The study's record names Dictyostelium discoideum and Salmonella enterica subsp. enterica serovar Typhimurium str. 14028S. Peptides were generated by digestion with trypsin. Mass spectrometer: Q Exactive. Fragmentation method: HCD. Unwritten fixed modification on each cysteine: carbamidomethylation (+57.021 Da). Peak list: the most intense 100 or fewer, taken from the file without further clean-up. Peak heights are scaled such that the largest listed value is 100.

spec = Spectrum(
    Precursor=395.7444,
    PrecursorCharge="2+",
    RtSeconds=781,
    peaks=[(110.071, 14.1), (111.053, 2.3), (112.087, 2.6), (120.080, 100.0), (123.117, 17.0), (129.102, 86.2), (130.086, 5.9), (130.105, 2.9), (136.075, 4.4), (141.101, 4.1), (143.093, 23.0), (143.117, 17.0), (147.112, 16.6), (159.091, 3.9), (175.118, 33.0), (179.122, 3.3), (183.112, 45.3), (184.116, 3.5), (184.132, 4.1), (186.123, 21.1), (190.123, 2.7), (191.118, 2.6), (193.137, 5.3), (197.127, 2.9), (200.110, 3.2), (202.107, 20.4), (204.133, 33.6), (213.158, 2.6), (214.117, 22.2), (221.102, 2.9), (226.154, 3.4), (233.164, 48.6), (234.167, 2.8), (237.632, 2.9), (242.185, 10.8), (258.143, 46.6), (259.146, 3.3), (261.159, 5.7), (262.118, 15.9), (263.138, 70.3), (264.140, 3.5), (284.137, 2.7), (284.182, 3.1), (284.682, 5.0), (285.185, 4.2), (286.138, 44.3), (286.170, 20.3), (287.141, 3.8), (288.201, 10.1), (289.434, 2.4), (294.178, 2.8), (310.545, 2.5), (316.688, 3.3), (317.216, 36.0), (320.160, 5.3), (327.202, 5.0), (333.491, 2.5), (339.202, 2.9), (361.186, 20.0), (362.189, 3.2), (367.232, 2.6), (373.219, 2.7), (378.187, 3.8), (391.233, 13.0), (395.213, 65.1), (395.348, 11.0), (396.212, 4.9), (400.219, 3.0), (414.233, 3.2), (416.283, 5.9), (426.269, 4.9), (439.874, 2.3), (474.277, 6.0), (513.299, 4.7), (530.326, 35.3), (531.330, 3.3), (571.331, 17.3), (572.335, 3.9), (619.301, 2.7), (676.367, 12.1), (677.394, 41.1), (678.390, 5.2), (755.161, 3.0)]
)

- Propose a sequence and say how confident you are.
  1. LFNVLGK, 99%

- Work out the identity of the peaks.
  120.080: imm F | 129.102: y1-H2O | 233.164: a2 | 677.394: y6 | 317.216: y3 | 530.326: y5 | 204.133: y2 | 186.123: y2-H2O | 361.186: internal FNV | 147.112: y1 | 416.283: y4 | 130.086: y1-NH3 | 261.159: b2 | 327.202: internal NVL | 513.299: y5-NH3 | 531.330: y5 13C | 362.189: internal FNV 13C | 130.105: y1-H2O 13C | 339.202: y6^2+ | 234.167: a2 13C

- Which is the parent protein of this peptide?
  Eukaryotic translation initiation factor 3 subunit L (eif3L, Q86LA2, Dictyostelium discoideum), residues 553 to 559.

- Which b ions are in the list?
  b2.